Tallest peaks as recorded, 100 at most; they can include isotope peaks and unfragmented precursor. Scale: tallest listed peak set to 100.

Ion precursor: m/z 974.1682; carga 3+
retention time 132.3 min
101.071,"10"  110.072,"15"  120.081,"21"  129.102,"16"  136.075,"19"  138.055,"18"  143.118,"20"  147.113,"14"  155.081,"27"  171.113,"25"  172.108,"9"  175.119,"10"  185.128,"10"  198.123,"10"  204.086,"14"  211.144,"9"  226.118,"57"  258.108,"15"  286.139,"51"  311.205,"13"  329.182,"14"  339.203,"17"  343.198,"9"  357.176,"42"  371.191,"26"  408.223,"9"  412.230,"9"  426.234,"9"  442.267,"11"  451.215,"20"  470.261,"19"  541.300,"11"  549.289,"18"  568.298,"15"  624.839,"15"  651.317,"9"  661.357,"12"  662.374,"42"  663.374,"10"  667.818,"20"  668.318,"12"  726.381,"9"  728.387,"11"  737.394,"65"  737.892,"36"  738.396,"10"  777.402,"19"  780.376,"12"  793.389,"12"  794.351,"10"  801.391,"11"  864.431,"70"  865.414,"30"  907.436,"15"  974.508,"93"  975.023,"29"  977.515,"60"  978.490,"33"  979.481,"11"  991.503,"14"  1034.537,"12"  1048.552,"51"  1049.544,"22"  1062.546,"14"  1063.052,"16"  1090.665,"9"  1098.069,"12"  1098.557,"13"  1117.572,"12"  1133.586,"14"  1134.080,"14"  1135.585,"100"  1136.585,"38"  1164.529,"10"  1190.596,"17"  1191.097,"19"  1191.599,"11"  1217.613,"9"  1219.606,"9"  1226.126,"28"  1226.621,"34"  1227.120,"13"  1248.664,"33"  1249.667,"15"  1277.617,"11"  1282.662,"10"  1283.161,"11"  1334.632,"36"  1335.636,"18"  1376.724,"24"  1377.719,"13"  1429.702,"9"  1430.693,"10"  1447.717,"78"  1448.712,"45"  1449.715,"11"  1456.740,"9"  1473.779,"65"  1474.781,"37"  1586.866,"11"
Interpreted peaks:
1135.585  y10
1447.717  b15
864.431  y7
737.394  y14^2
1473.779  y14
977.515  y8
226.118  int. PGA
1048.552  y9
286.139  b3
1448.712  b15+i
662.374  y5
357.176  b4
1136.585  y10+i
1474.781  y14+i
737.892  y14^2+i
1334.632  b14
1226.621  y24^2+i
1248.664  y11
1226.126  y24^2
155.081  int. PG
371.191  int. ADAL
171.113  b2
1376.724  y13
667.818  b14^2
143.118  a2
470.261  b5
777.402  y6
1191.097  y23^2+i
1335.636  b14+i
549.289  y4
1190.596  y23^2
339.203  int. LPGA
129.102  y1-H2O
1063.052  y20^2+i
568.298  y10^2
624.839  y11^2
110.072  immonium H
258.108  int. ADA
1249.667  y11+i
329.182  a4
1062.546  y20^2
991.503  b11
147.113  y1
1133.586  y22^2
1134.080  y22^2+i
1227.120  y24^2+2i
1377.719  y13+i
1117.572  y10-H2O
1098.069  y21^2
668.318  b14^2+i
442.267  a5
541.300  b6
1449.715  b15+2i
1283.161  y25^2+i
728.387  y14-H2O^2
1191.599  y23^2+2i
1586.866  y15
801.391  b17^2
185.128  int. AL
1430.693  b15-NH3
738.396  y14^2+2i
663.374  y5+i
1282.662  y25^2
726.381  b8
1456.740  y14-NH3
1219.606  b13
1217.613  y24-NH3^2
343.198  int. ALSA
1429.702  b15-H2O
426.234  int. PGALS
412.230  y3
211.144  int. LP
Proposed peptide: VADALANAAGHLDDLPGALSALSDLHAH[Carbamidomethyl]K (confidence 0.70)
Measured neutral mass: 2919.483 Da

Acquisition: Organism of origin: Mus musculus. Experimental condition: genotype: wild type; material: lung; extract: integral membrane fraction (carbonate-extracted); time: adult. The peptides come from proteins digested with trypsin.